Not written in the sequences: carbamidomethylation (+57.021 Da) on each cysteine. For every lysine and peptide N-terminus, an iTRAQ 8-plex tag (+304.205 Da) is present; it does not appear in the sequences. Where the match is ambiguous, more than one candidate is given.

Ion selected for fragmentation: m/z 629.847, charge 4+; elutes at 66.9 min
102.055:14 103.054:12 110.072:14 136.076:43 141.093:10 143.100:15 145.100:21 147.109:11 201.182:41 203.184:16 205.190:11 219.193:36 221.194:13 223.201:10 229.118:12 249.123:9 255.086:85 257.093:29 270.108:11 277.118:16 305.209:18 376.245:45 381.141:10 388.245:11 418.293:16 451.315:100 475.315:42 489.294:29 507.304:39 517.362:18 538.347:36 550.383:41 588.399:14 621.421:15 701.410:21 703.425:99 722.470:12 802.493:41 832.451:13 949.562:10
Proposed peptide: AVLDVFEEGTEASAATAVK - 99%
Molecular formula: C97[13C]14H182N26[15N]2O37
Share of listed intensity explained: 46%
Backbone bonds with an ion: 10 of 18
From protein: Alpha-1-antichymotrypsin (SERPINA3, P01011)
Residues: 361-379
Protein's organism: Homo sapiens
Neutral mass: 2515.359 Da
Order not shown by the fragments: E7-A15
Explained peaks:
102.055 14 E immonium
103.054 12 none
110.072 14 none
136.076 43 none
141.093 10 none
143.100 15 none
145.100 21 none
147.109 11 none
201.182 41 none
203.184 16 none
205.190 11 none
219.193 36 none
221.194 13 none
223.201 10 none
229.118 12 int. LD
249.123 9 int. FE-CO
255.086 85 none
257.093 29 none
270.108 11 none
277.118 16 int. FE
305.209 18 cleaved tag
376.245 45 b1+
381.141 10 none
388.245 11 none
418.293 16 none
451.315 100 y1+
475.315 42 b2+
489.294 29 none
507.304 39 none
517.362 18 none
538.347 36 none
550.383 41 y2+
588.399 14 b3+
621.421 15 y3+
701.410 21 none
703.425 99 b4+
722.470 12 y4+
802.493 41 b5+
832.451 13 none
949.562 10 b6+

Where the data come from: Sample: Homo sapiens. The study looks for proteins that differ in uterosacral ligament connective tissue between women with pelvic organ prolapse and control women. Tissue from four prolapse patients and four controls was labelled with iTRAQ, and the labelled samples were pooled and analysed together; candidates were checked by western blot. Digest: trypsin. Instrument | Q Exactive.